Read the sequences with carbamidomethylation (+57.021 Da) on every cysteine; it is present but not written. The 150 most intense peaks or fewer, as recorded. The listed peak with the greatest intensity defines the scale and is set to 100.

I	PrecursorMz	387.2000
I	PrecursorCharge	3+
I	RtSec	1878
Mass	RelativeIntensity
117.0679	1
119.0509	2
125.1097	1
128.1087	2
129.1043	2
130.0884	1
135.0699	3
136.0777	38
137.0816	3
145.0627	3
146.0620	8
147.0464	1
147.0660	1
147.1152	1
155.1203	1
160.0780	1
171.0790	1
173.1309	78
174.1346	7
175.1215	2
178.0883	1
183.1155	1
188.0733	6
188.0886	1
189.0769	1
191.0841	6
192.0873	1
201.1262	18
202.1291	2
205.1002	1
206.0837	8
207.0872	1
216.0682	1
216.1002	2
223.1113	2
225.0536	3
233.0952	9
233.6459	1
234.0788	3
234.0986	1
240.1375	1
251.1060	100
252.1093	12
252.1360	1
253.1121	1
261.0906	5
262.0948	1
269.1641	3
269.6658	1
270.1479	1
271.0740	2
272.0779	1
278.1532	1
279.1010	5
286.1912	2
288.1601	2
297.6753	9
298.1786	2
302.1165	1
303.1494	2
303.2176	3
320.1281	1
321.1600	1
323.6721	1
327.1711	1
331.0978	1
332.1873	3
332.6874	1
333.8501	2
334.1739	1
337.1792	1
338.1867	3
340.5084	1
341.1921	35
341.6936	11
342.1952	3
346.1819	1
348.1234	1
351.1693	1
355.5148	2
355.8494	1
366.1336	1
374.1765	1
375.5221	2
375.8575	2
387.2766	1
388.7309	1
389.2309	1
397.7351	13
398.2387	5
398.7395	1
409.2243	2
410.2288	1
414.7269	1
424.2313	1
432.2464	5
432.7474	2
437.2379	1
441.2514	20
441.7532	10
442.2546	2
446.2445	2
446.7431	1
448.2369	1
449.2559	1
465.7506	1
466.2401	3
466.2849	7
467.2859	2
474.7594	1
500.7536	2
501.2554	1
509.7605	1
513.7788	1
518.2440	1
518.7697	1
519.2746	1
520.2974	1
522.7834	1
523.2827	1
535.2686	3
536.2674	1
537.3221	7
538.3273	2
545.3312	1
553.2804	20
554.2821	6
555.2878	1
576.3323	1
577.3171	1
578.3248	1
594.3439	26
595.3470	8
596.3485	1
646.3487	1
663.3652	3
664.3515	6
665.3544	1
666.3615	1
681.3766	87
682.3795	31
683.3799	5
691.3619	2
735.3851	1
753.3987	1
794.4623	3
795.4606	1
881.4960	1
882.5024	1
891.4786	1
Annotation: 147.1152 y(1), 303.2176 y(2), 466.2849 y(3), 233.6459 y(3)(2+), 537.3221 y(4), 269.1641 y(4)(2+), 594.3439 y(5), 297.6753 y(5)(2+), 681.3766 y(6), 341.1921 y(6)(2+), 794.4623 y(7), 397.7351 y(7)(2+), 881.4960 y(8), 441.2514 y(8)(2+), 522.7834 y(9)(2+), 279.1010 b(2), 366.1336 b(3), 129.1043 y(1)-18, 130.0884 y(1)-17, 286.1912 y(2)-17, 449.2559 y(3)-17, 520.2974 y(4)-17, 577.3171 y(5)-17, 663.3652 y(6)-18, 664.3515 y(6)-17, 332.1873 y(6)-18(2+), 432.2464 y(8)-18(2+), 513.7788 y(9)-18(2+), 261.0906 b(2)-18, 348.1234 b(3)-18, 251.1060 a(2), 117.0679 int SG-28, 145.0627 int SG, 173.1309 int SL-28, 183.1155 int SL-18, 201.1262 int SL, 216.1002 int SGA, 270.1479 int SLS-18, 288.1601 int SLS, 448.2369 int GAYR, 136.0777 imm Y, 137.0816 imm Y isotope, 174.1346 int SL-28 isotope, 202.1291 int SL isotope, 252.1093 a(2) isotope, 253.1121 a(2) 2nd isotope, 262.0948 b(2)-18 isotope, 269.6658 y(4)(2+) isotope, 298.1786 y(5)(2+) isotope, 332.6874 y(6)-18(2+) isotope, 341.6936 y(6)(2+) isotope, 342.1952 y(6)(2+) 2nd isotope, 398.2387 y(7)(2+) isotope, 398.7395 y(7)(2+) 2nd isotope, 432.7474 y(8)-18(2+) isotope, 441.7532 y(8)(2+) isotope, 442.2546 y(8)(2+) 2nd isotope, 467.2859 y(3) isotope, 523.2827 y(9)(2+) isotope, 538.3273 y(4) isotope, 578.3248 y(5)-17 isotope, 595.3470 y(5) isotope, 596.3485 y(5) 2nd isotope, 665.3544 y(6)-17 isotope, 682.3795 y(6) isotope, 683.3799 y(6) 2nd isotope, 795.4606 y(7) isotope, 882.5024 y(8) isotope
ID: DYSLSGAYRK [confident, 99%]
PTMs: none
Error: +9.7 ppm
Share of listed intensity explained: 80%
Observed mass: 1158.578 Da

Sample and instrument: The sample was obtained from Homo sapiens. Proteins were digested with trypsin. Fragmentation by HCD.